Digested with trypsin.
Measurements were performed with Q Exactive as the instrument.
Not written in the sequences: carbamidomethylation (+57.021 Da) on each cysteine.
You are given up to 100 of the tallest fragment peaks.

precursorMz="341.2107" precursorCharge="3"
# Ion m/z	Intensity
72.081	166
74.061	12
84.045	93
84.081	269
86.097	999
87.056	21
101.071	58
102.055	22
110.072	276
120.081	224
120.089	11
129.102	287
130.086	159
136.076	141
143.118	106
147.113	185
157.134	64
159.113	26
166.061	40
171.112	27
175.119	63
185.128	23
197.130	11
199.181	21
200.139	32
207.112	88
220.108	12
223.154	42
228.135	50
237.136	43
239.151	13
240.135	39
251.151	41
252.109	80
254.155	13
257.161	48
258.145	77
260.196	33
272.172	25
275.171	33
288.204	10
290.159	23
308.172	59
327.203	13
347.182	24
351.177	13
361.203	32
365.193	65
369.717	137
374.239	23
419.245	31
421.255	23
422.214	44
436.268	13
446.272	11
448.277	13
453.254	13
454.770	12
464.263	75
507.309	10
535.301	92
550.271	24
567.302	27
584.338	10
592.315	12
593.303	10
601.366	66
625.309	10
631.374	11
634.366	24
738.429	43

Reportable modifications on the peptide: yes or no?
None.

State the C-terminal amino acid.
K, that is, lysine.

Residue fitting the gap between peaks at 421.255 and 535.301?
That is a gap of 114.046, so it matches asparagine (N) (residue mass 114.043).

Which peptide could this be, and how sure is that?
LAVHNLVQK (prob. 99%)

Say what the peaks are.
Imm-L/I (86.097), y1-18 (129.102), Imm-H (110.072), Imm-K-17 (84.081), y1 (147.113), Imm-V (72.081), y1-17 (130.086), y6^2 (369.717), internal AV-28 (143.118), Imm-Q-17 (84.045), b5 (535.301), internal HN (252.109), y2-17 (258.145), internal VHNL (464.263), y5 (601.366), internal HNL (365.193), a2 (157.134), internal AVH (308.172), Imm-Q (101.071), internal NL (228.135), y2-18 (257.161), internal AVHN (422.214), y6 (738.429), internal VH (237.136), y2 (275.171), internal NL-28 (200.139), y6-17^2 (361.203), y7^2 (419.245), internal AV (171.112), y3 (374.239), b4 (421.255), b2 (185.128), Imm-N (87.056), internal NLV (327.203), internal VHN (351.177), y1^2 (74.061), y8^2 (454.770), y5-17 (584.338)

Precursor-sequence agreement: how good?
That is an error of +2.2 ppm, since the calculated m/z is 341.2099.

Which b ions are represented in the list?
b2, b4 and b5.

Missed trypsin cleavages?
No missed cleavages.

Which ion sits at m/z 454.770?
The peak at m/z 454.770 comes from y8^2, that is, the last 8 residues (AVHNLVQK), charge 2+.